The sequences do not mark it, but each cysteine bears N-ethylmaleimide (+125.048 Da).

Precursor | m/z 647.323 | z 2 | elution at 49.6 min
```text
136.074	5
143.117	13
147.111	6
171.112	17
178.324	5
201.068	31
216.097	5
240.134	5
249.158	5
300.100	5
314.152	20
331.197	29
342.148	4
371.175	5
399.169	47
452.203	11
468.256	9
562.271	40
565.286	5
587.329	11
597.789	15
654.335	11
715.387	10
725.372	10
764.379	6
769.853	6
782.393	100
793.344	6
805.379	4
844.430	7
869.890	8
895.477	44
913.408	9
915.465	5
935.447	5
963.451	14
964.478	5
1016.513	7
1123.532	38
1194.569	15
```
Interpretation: VACIGAWHPSK
Assignment confidence: secure
Other candidates: -
Modifications: only the fixed ones
Elemental formula: C59H88N16O15S
Share of listed intensity explained: 76%
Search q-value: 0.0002
Fragment ions:
- 147.11: y1+
- 331.20: y3+
- 468.26: y4+
- 654.34: y5+
- 725.37: y6+
- 782.39: y7+
- 895.48: y8+
- 1123.53: y9+
- 562.27: y9++
- 1194.57: y10+
- 597.79: y10++
- 171.11: b2+
- 399.17: b3+
- 963.45: b8+
- 764.38: y7-H2O+
- 143.12: a2+
- 371.18: a3+
- 300.10: int. AC
- 314.15: int. CI-CO
- 342.15: int. CI
- 452.20: int. GAWH

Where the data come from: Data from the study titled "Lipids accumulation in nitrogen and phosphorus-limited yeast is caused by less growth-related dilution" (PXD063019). Species in the dataset: Yarrowia lipolytica and Rhodotorula toruloides. Sample details: strain: IFO0880; material: cells; method: label-free data-dependent acquisition, Orbitrap Fusion Lumos. Enzymatic digestion was performed using trypsin. Fragmentation was done with HCD.